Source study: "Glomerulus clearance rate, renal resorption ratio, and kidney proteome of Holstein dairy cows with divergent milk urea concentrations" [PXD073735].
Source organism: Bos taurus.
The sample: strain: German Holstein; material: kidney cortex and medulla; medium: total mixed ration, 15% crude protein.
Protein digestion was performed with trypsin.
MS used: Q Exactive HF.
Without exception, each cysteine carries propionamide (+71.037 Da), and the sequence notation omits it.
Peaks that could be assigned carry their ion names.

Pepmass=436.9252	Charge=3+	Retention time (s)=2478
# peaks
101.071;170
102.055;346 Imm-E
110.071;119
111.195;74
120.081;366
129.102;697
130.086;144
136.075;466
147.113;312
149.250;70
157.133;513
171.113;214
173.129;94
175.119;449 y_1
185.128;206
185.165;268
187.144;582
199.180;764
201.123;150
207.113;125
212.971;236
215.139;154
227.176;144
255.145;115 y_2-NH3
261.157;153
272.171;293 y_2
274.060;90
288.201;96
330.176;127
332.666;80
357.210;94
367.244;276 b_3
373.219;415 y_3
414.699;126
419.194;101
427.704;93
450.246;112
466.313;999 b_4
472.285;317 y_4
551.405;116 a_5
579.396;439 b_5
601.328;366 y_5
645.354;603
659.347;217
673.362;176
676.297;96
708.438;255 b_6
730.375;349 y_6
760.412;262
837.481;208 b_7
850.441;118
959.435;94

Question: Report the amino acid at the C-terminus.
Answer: Arginine [R].

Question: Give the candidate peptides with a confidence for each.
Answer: RPLVIEEVTPR, probability 99%

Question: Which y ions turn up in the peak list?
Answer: y1, y2, y3, y4, y5 and y6.

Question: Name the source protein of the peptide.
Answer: Quinone oxidoreductase-like protein 2 (A6QQF5), residues 36 to 46 (shared; other genes: 1).

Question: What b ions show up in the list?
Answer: b3, b4, b5, b6 and b7.